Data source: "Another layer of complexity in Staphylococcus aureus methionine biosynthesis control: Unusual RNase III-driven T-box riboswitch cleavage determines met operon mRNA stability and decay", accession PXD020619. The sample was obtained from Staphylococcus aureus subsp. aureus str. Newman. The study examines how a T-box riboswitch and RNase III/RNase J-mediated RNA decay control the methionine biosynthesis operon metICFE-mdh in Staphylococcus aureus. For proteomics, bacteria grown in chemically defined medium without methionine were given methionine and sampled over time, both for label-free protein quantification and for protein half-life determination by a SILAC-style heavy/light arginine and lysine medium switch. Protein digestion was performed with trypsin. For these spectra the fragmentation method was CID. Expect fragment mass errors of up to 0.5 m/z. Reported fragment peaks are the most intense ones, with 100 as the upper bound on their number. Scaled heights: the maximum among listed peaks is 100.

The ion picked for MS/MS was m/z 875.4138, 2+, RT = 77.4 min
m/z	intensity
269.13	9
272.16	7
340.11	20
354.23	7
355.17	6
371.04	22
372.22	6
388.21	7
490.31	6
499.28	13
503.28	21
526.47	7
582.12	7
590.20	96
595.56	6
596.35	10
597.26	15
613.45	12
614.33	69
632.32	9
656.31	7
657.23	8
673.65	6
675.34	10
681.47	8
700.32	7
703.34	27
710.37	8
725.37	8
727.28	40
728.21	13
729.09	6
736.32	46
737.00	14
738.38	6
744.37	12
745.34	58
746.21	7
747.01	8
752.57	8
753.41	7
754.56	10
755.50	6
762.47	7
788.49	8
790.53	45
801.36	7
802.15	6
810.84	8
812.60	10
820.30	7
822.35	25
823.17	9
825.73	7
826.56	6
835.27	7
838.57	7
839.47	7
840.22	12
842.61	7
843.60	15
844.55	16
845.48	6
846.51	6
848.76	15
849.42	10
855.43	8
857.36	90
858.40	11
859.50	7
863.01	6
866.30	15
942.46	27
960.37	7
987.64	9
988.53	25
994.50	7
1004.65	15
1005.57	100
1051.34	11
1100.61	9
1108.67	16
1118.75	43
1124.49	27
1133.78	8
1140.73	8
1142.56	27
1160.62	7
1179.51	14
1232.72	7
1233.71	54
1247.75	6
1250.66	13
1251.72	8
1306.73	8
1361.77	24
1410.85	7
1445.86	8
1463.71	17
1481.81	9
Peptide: EMQQDLQSSISYAGGK(+8.01) (confident)
PTMs: a heavy SILAC label on K16; Precursor mass error: -0.0 ppm; Bond coverage: 10 of 15; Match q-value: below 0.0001; Protein match: GMP reductase (guaC, A6QGN9)
Identified fragments: 269.13 is y3, 340.11 is y4, 371.04 is b3-H2O, 499.28 is b4-H2O, 503.28 is y5, 590.20 is y6, 614.33 is b5-H2O, 632.32 is b5, 681.47 is y13^2, 703.34 is y7, 727.28 is b6-H2O, 745.34 is b6, 746.21 is b6 iso1, 790.53 is y8, 855.43 is b7-H2O, 866.30 is parent-H2O^2, 942.46 is b8-H2O, 960.37 is b8, 988.53 is y10-NH3, 1005.57 is y10, 1100.61 is y11-H2O, 1118.75 is y11, 1142.56 is b10-H2O, 1160.62 is b10, 1233.71 is y12, 1247.75 is b11, 1361.77 is y13, 1410.85 is b12, 1463.71 is b13-H2O, 1481.81 is b13